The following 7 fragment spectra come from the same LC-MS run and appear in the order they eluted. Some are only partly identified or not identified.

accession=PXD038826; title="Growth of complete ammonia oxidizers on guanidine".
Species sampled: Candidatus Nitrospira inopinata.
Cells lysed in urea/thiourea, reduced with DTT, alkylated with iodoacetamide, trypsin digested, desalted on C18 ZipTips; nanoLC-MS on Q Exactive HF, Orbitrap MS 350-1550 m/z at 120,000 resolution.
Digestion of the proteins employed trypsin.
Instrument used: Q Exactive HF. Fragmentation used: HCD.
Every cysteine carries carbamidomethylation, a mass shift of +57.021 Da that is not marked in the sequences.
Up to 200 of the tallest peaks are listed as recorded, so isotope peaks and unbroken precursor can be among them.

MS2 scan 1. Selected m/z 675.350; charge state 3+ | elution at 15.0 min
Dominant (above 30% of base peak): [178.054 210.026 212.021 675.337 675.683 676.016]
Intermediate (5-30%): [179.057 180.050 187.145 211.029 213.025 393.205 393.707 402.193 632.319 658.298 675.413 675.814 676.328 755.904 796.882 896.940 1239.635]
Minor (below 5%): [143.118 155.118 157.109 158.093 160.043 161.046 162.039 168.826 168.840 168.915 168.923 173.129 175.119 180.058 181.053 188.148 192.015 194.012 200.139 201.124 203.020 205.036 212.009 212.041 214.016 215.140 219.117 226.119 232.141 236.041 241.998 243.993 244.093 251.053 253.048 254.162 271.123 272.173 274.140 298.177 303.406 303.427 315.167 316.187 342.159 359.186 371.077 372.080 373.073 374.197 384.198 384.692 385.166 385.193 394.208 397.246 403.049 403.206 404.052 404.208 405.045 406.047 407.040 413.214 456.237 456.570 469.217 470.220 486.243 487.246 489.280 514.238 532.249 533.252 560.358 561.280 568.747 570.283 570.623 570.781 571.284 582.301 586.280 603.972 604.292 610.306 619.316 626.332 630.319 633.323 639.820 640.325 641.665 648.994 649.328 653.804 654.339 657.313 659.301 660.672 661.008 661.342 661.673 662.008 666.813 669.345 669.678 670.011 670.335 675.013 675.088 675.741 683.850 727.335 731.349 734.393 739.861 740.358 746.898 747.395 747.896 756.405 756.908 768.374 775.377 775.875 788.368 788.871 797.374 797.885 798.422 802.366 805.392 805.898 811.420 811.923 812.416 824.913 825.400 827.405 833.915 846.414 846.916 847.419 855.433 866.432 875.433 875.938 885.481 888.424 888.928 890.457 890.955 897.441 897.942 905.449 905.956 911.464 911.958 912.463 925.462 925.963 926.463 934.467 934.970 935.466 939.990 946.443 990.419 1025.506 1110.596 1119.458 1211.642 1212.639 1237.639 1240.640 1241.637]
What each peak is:
175.119	y1
232.141	y2
403.206	y5
532.249	y6
393.205	y8++
570.283	y11++
683.850	y13++
805.392	y15++
905.449	y17++
603.972	y17+++
641.665	y18+++
215.140	b2
316.187	b3
885.481	b8
1110.596	b10
1239.635	b11
746.898	b13++
811.420	b14++
925.462	b18++
157.109	y1-H2O
158.093	y1-NH3
768.374	y8-NH3
384.692	y8-NH3++
561.280	y11-H2O++
639.820	y12-NH3++
739.861	y14-NH3++
796.882	y15-NH3++
846.414	y16-NH3++
298.177	b3-H2O
397.246	b4-H2O
187.145	a2
1211.642	a11
669.345	parent-H2O+++
669.678	parent-NH3+++
244.093	internal-Q[+0.9840]GG
315.167	internal-TVN
188.148	a2 iso1
385.193	y8-NH3++ iso1
393.707	y8++ iso1
394.208	y8++ iso2
404.208	y5 iso1
533.252	y6 iso1
570.781	y11++ iso1
571.284	y11++ iso2
640.325	y12-NH3++ iso1
670.011	parent-NH3+++ iso1
740.358	y14-NH3++ iso1
747.395	b13++ iso1
747.896	b13++ iso2
805.898	y15++ iso1
811.923	b14++ iso1
846.916	y16-NH3++ iso1
847.419	y16-NH3++ iso2
905.956	y17++ iso1
925.963	b18++ iso1
926.463	b18++ iso2
1212.639	a11 iso1
1240.640	b11 iso1
1241.637	b11 iso2
Peptide candidates:
1) TLTVNEARPQEPRQ[+0.9840]GGGGR, probability 99%
Chemical formula: C82H138N30O30 | Share of listed intensity explained: 18% | Cleavages seen: 12 of 18 | Species: Candidatus Nitrospira | Observed mass: 2023.028 Da

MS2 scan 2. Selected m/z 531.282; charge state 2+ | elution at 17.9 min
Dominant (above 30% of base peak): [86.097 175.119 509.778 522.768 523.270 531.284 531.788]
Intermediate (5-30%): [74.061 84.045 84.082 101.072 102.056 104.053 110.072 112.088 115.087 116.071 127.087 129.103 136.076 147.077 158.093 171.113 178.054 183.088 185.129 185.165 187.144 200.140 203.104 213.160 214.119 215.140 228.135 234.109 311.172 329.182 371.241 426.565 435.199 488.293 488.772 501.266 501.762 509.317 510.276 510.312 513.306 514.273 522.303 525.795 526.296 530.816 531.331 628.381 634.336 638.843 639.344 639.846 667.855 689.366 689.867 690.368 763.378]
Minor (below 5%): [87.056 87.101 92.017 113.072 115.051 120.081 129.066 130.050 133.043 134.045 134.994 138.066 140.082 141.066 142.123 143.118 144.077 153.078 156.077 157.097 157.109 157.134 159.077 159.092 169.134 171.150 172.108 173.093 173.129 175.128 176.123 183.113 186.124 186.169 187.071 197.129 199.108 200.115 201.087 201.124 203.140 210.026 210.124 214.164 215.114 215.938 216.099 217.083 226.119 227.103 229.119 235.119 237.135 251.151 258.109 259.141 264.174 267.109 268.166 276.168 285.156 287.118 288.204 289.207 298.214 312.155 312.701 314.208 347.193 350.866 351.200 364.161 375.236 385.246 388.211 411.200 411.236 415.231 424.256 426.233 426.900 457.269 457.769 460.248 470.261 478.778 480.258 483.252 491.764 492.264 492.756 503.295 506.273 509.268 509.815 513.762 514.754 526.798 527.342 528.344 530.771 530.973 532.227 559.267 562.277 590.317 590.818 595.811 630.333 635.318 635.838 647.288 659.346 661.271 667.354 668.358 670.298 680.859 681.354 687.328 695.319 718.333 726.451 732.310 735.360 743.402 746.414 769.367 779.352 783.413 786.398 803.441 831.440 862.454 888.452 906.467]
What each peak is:
175.119	y1
276.168	y2
375.236	y3
503.295	y4
634.336	y5
763.378	y6
862.454	y7
200.115	b1
559.267	b4
687.328	b5
786.398	b6
157.109	y1-H2O
158.093	y1-NH3
259.141	y2-NH3
411.200	b3-NH3
670.298	b5-NH3
769.367	b6-NH3
522.768	parent-NH3++
531.284	parent++
311.172	internal-QVT-H2O
329.182	internal-QVT
74.061	imm. T
84.045	imm. E-H2O
101.072	imm. Q
102.056	imm. E
104.053	imm. M
112.088	imm. R-NH3
176.123	y1 iso1
523.270	parent-NH3++ iso1
Peptide candidates:
1) [+43.0058]-RVEMQVTR, probability 70%
Observed mass: 1060.549 Da

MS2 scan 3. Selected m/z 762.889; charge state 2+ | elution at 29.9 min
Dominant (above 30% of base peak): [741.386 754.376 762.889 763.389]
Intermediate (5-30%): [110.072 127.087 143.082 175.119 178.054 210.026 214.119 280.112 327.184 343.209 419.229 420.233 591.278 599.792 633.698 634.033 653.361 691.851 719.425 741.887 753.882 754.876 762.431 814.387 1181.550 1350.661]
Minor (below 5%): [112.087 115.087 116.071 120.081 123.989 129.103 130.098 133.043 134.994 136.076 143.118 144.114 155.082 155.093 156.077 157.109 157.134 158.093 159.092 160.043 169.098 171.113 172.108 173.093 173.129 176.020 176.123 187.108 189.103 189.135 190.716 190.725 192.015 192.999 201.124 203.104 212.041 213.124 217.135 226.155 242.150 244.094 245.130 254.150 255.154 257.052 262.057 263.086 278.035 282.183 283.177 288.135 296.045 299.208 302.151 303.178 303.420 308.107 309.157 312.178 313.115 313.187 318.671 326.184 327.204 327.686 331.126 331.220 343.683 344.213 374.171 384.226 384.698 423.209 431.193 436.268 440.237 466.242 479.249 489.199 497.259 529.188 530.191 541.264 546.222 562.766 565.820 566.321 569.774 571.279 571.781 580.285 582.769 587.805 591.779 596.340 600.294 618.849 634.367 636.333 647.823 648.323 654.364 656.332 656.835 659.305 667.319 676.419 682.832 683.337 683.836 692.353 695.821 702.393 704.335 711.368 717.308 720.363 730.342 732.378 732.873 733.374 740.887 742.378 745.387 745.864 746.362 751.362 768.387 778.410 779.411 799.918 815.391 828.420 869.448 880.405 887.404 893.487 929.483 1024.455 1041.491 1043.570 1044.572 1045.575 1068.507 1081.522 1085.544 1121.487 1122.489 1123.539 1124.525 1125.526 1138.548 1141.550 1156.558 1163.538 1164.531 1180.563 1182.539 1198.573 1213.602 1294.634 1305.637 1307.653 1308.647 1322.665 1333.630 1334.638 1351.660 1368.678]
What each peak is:
175.119	y1
312.178	y2
440.237	y3
596.340	y4
653.361	y5
768.387	y6
384.698	y6++
1141.550	y9
571.279	y9++
1198.573	y10
599.792	y10++
656.332	y11++
691.851	y12++
143.082	b1
214.119	b2
327.204	b3
384.226	b4
1085.544	b10
1213.602	b11
1350.661	b12
157.109	y1-H2O
158.093	y1-NH3
423.209	y3-NH3
636.333	y5-NH3
751.362	y6-NH3
880.405	y7-NH3
1123.539	y9-H2O
1124.525	y9-NH3
562.766	y9-NH3++
1180.563	y10-H2O
1181.550	y10-NH3
591.278	y10-NH3++
1294.634	y11-NH3
647.823	y11-NH3++
683.337	y12-NH3++
1068.507	b10-NH3
1333.630	b12-NH3
667.319	b12-NH3++
115.087	a1
299.208	a3
1322.665	a12
753.882	parent-H2O++
754.376	parent-NH3++
762.889	parent++
127.087	internal-GP-CO
143.118	internal-IG-CO
155.082	internal-GP
171.113	internal-IG
217.135	internal-PF-CO
242.150	internal-AIG
245.130	internal-PF
302.151	internal-GPF
374.171	internal-PFE
431.193	internal-GPFE
479.249	internal-GRQH
489.199	internal-PFED
546.222	internal-PFEDG
110.072	imm. H
112.087	imm. R-NH3
120.081	imm. F
176.123	y1 iso1
571.781	y9++ iso1
591.779	y10-NH3++ iso1
600.294	y10++ iso1
648.323	y11-NH3++ iso1
654.364	y5 iso1
656.835	y11++ iso1
683.836	y12-NH3++ iso1
692.353	y12++ iso1
754.876	parent-NH3++ iso1
763.389	parent++ iso1
1125.526	y9-NH3 iso1
1334.638	b12-NH3 iso1
1351.660	b12 iso1
Peptide candidates:
1) [+43.0058]-VAIGPFEDGRQHR, probability 90%
Chemical formula: C65H101N23O20 | Share of listed intensity explained: 54% | Cleavages seen: 10 of 12 | Species: Candidatus Nitrospira | Observed mass: 1523.763 Da

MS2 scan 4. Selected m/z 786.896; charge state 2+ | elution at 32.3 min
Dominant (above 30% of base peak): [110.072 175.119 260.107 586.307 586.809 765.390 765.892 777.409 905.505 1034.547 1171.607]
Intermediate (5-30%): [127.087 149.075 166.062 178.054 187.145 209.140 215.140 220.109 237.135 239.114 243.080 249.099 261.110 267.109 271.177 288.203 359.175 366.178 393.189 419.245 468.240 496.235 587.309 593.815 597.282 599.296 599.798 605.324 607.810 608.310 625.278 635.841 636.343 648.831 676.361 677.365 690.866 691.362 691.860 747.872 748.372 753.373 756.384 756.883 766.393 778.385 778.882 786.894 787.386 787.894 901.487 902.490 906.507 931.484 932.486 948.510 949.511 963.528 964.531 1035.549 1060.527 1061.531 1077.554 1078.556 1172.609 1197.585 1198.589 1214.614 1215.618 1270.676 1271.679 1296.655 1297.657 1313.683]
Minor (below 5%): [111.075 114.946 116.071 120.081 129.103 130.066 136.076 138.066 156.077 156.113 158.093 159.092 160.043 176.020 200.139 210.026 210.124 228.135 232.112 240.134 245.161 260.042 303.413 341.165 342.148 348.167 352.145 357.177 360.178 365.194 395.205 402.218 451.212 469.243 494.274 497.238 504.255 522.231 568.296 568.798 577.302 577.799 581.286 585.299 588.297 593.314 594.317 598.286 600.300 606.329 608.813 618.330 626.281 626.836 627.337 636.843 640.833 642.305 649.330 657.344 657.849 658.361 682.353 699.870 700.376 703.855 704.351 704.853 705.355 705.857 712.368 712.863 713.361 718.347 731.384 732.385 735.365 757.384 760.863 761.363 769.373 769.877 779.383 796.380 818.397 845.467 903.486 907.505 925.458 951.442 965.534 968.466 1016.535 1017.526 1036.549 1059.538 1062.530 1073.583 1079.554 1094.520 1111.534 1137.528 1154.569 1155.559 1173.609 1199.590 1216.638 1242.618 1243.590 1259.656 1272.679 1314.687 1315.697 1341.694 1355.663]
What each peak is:
175.119	y1
288.203	y2
419.245	y3
605.324	y4
676.361	y5
777.409	y6
948.510	y7
1077.554	y8
1214.614	y9
607.810	y9++
1313.683	y10
657.344	y10++
260.107	b2
359.175	b3
496.235	b4
625.278	b5
796.380	b6
968.466	b8
158.093	y1-NH3
271.177	y2-NH3
402.218	y3-NH3
587.309	y4-H2O
588.297	y4-NH3
931.484	y7-NH3
1059.538	y8-H2O
1060.527	y8-NH3
1197.585	y9-NH3
599.296	y9-NH3++
1296.655	y10-NH3
648.831	y10-NH3++
712.368	y11-H2O++
712.863	y11-NH3++
243.080	b2-NH3
341.165	b3-H2O
342.148	b3-NH3
951.442	b8-NH3
1137.528	b9-NH3
232.112	a2
468.240	a4
597.282	a5
778.385	parent-NH3++
786.894	parent++
200.139	internal-QV-CO
209.140	internal-VH-CO
228.135	internal-QV
237.135	internal-VH
239.114	internal-HE-CO
249.099	internal-HE-H2O
267.109	internal-HE
348.167	internal-VHE-H2O
365.194	internal-QVH
366.178	internal-VHE
110.072	imm. H
159.092	imm. W
111.075	imm. H iso1
261.110	b2 iso1
360.178	b3 iso1
469.243	a4 iso1
497.238	b4 iso1
598.286	a5 iso1
599.798	y9-NH3++ iso1
600.300	y9-NH3++ iso2
606.329	y4 iso1
608.310	y9++ iso1
608.813	y9++ iso2
626.281	b5 iso1
649.330	y10-NH3++ iso1
657.849	y10++ iso1
677.365	y5 iso1
713.361	y11-NH3++ iso1
778.882	parent-NH3++ iso1
779.383	parent-NH3++ iso2
932.486	y7-NH3 iso1
949.511	y7 iso1
1061.531	y8-NH3 iso1
1062.530	y8-NH3 iso2
1078.556	y8 iso1
1079.554	y8 iso2
1198.589	y9-NH3 iso1
1199.590	y9-NH3 iso2
1215.618	y9 iso1
1297.657	y10-NH3 iso1
1314.687	y10 iso1
1315.697	y10 iso2
Peptide candidates:
1) MQVHEK[+43.0058]TAWMLR, probability 90%
Chemical formula: C68H109N21O18S2 | Share of listed intensity explained: 49% | Cleavages seen: 10 of 11 | Species: Candidatus Nitrospira | Observed mass: 1571.777 Da

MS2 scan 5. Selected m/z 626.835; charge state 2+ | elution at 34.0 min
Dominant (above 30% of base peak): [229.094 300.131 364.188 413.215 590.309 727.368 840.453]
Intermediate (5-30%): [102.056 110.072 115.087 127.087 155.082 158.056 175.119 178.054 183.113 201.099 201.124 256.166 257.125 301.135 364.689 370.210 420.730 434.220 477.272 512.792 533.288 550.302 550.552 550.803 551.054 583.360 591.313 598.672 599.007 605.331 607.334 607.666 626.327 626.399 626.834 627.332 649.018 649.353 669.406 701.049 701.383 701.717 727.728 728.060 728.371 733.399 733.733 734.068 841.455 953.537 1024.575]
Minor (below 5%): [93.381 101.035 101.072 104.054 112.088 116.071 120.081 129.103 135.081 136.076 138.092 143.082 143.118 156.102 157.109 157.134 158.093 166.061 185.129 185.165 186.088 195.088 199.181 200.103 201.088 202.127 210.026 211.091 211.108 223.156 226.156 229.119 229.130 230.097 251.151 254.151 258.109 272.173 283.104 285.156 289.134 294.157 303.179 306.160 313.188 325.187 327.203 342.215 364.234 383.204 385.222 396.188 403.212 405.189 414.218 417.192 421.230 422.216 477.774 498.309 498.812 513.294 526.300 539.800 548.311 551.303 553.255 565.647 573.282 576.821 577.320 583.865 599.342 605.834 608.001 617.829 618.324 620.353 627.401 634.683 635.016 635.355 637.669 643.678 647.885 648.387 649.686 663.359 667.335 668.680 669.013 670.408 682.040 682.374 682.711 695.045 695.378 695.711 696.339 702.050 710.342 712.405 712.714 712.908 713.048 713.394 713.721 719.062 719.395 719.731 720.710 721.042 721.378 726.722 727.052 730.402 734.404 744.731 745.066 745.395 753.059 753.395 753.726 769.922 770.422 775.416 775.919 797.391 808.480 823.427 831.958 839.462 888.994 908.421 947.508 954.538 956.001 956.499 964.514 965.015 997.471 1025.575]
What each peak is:
175.119	y1
306.160	y2
434.220	y3
533.288	y4
590.309	y5
727.368	y6
364.188	y6++
840.453	y7
420.730	y7++
953.537	y8
477.272	y8++
1024.575	y9
512.792	y9++
548.311	y10++
576.821	y11++
101.035	b1
158.056	b2
229.094	b3
300.131	b4
413.215	b5
526.300	b6
663.359	b7
947.508	b10
157.109	y1-H2O
158.093	y1-NH3
289.134	y2-NH3
417.192	y3-NH3
573.282	y5-NH3
710.342	y6-NH3
823.427	y7-NH3
539.800	y10-NH3++
201.099	a3
385.222	a5
617.829	parent-H2O++
618.324	parent-NH3++
626.834	parent++
115.087	internal-AA-CO
143.082	internal-AA
157.134	internal-AL-CO
185.129	internal-AL
195.088	internal-HG
200.103	internal-GAA
223.156	internal-IH-CO
251.151	internal-IH
256.166	internal-AAL
285.156	internal-GVQ
294.157	internal-HGV
313.188	internal-GAAL
364.234	internal-LIH
422.216	internal-HGVQ
101.072	imm. Q
104.054	imm. M
110.072	imm. H
112.088	imm. R-NH3
230.097	b3 iso1
301.135	b4 iso1
364.689	y6++ iso1
414.218	b5 iso1
421.230	y7++ iso1
477.774	y8++ iso1
513.294	y9++ iso1
577.320	y11++ iso1
591.313	y5 iso1
627.332	parent++ iso1
728.371	y6 iso1
841.455	y7 iso1
954.538	y8 iso1
1025.575	y9 iso1
Peptide candidates:
1) [+43.0058]-GGAALIHGVQMR, probability 85%
Chemical formula: C52H89N19O15S | Share of listed intensity explained: 55% | Cleavages seen: 11 of 11 | Species: Candidatus Nitrospira | Observed mass: 1251.655 Da

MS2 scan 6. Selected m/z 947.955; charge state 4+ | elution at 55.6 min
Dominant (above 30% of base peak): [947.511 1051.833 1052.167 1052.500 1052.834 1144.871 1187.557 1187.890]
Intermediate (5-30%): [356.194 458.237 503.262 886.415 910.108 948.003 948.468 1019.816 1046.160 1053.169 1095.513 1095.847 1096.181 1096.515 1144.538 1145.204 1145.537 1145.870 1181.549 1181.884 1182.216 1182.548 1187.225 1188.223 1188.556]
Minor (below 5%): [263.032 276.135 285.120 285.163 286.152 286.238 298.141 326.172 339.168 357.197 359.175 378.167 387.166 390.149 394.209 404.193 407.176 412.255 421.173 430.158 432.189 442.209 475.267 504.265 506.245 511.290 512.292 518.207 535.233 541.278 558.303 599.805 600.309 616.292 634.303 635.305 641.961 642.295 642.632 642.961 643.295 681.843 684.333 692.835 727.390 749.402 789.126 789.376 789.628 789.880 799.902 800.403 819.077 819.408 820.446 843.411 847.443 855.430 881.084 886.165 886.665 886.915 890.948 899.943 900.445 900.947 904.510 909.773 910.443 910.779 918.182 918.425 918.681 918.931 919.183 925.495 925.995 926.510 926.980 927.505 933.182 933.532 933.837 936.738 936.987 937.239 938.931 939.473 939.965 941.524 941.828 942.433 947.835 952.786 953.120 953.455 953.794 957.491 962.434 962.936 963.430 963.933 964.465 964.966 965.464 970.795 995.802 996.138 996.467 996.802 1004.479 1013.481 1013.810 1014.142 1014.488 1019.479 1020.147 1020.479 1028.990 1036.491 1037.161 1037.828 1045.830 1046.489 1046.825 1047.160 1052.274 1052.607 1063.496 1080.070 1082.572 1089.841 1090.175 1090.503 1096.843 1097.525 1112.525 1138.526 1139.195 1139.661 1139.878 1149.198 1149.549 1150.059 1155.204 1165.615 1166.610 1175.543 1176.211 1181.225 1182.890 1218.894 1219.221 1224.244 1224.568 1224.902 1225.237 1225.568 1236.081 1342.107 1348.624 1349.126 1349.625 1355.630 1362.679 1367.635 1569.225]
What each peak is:
458.237	y4
684.333	y6
599.805	y10++
692.835	y12++
799.902	y14++
899.943	y16++
964.465	y17++
1028.990	y18++
1149.549	y20++
909.773	y24+++
952.786	y25+++
995.802	y26+++
1019.479	y27+++
1051.833	y28+++
1095.513	y29+++
1144.538	y30+++
1187.225	y31+++
356.194	b3
503.262	b4
634.303	b5
1224.568	b32+++
1367.635	y12-NH3
339.168	b3-NH3
616.292	b5-H2O
475.267	a4
276.135	internal-QF
286.152	internal-ER
298.141	internal-PAE
359.175	internal-MVQ
404.193	internal-QQF
407.176	internal-QFM
535.233	internal-QQFM
357.197	b3 iso1
504.265	b4 iso1
600.309	y10++ iso1
635.305	b5 iso1
800.403	y14++ iso1
900.445	y16++ iso1
900.947	y16++ iso2
910.108	y24+++ iso1
910.443	y24+++ iso2
910.779	y24+++ iso3
953.120	y25+++ iso1
953.455	y25+++ iso2
953.794	y25+++ iso3
964.966	y17++ iso1
965.464	y17++ iso2
996.138	y26+++ iso1
996.467	y26+++ iso2
996.802	y26+++ iso3
1019.816	y27+++ iso1
1020.147	y27+++ iso2
1020.479	y27+++ iso3
1052.167	y28+++ iso1
1052.500	y28+++ iso2
1052.834	y28+++ iso3
1095.847	y29+++ iso1
1096.181	y29+++ iso2
1096.515	y29+++ iso3
1144.871	y30+++ iso1
1145.204	y30+++ iso2
1145.537	y30+++ iso3
1150.059	y20++ iso1
1187.557	y31+++ iso1
1187.890	y31+++ iso2
1188.223	y31+++ iso3
1224.902	b32+++ iso1
1225.237	b32+++ iso2
1225.568	b32+++ iso3
Peptide candidates:
1) VQQFMPAEEGSERLQEEAETIGEMVQRPEGREP selected as M+2, probability 99%
Chemical formula: C158H252N46O58S2 | Share of listed intensity explained: 69% | Cleavages seen: 18 of 32 | Species: Candidatus Nitrospira | Observed mass: 3787.791 Da (M+2 peak)

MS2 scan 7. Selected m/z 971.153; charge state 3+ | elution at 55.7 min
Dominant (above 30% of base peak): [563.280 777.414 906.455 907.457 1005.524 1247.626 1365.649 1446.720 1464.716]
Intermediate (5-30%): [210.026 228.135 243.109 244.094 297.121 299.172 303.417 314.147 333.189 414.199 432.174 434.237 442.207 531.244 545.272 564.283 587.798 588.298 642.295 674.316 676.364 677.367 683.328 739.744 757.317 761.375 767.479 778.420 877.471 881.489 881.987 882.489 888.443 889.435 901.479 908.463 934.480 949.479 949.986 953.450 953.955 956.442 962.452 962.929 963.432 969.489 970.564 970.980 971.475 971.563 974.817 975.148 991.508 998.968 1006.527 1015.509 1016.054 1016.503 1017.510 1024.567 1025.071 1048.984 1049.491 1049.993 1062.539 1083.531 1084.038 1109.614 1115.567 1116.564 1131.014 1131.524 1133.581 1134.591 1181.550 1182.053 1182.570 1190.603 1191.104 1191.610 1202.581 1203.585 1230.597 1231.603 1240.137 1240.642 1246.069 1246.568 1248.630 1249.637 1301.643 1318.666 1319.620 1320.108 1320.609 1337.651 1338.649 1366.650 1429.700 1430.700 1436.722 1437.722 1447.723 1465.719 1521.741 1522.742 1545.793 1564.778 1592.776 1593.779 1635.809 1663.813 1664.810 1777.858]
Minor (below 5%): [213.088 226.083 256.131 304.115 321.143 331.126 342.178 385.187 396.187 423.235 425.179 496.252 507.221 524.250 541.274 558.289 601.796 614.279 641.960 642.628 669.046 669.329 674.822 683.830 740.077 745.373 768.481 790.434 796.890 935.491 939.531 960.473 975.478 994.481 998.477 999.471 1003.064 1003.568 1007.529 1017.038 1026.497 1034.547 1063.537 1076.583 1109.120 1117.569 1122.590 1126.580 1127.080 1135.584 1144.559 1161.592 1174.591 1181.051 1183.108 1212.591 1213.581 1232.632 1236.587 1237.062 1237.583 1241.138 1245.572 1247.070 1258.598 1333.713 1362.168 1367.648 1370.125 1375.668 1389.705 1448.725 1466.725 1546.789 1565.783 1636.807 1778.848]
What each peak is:
333.189	y3
434.237	y4
563.280	y5
676.364	y6
777.414	y7
906.455	y8
1005.524	y9
1133.581	y10
1247.626	y11
1318.666	y12
1389.705	y13
1446.720	y14
1545.793	y15
1083.531	y19++
1190.603	y21++
1240.137	y22++
304.115	b3
432.174	b4
531.244	b5
745.373	b7
901.479	b8
1016.503	b9
1202.581	b10
601.796	b10++
1365.649	b11
683.328	b11++
1464.716	b12
1521.741	b13
761.375	b13++
1592.776	b14
796.890	b14++
1663.813	b15
1777.858	b16
889.435	b16++
1174.591	b21++
545.272	y5-H2O
888.443	y8-H2O
1115.567	y10-H2O
1116.564	y10-NH3
558.289	y10-H2O++
1230.597	y11-NH3
1301.643	y12-NH3
1429.700	y14-NH3
614.279	b6-H2O
674.316	b11-H2O++
994.481	b18-NH3++
1337.651	a11
1436.722	a12
1564.778	a14
1635.809	a15
228.135	internal-QV
243.109	internal-NQ
244.094	internal-DQ
299.172	internal-VGAA
314.147	internal-ANQ
331.126	internal-SDQ
342.178	internal-NQV
385.187	internal-AANQ
564.283	y5 iso1
674.822	b11-H2O++ iso1
677.367	y6 iso1
683.830	b11++ iso1
778.420	y7 iso1
907.457	y8 iso1
908.463	y8 iso2
1006.527	y9 iso1
1007.529	y9 iso2
1017.510	b9 iso1
1084.038	y19++ iso1
1117.569	y10-NH3 iso1
1134.591	y10 iso1
1191.104	y21++ iso1
1191.610	y21++ iso2
1203.585	b10 iso1
1231.603	y11-NH3 iso1
1240.642	y22++ iso1
1241.138	y22++ iso2
1248.630	y11 iso1
1249.637	y11 iso2
1338.649	a11 iso1
1366.650	b11 iso1
1367.648	b11 iso2
1430.700	y14-NH3 iso1
1437.722	a12 iso1
1447.723	y14 iso1
1448.725	y14 iso2
1465.719	b12 iso1
1466.725	b12 iso2
1522.742	b13 iso1
1546.789	y15 iso1
1565.783	a14 iso1
1593.779	b14 iso1
1636.807	a15 iso1
1664.810	b15 iso1
1778.848	b16 iso1
Peptide candidates:
1) TSDQVTIRDWYVGAANQVETIETGTR selected as M+1, probability 99%
Chemical formula: C124H196N36O45 | Share of listed intensity explained: 64% | Cleavages seen: 20 of 25 | Species: Candidatus Nitrospira | Observed mass: 2910.437 Da (M+1 peak)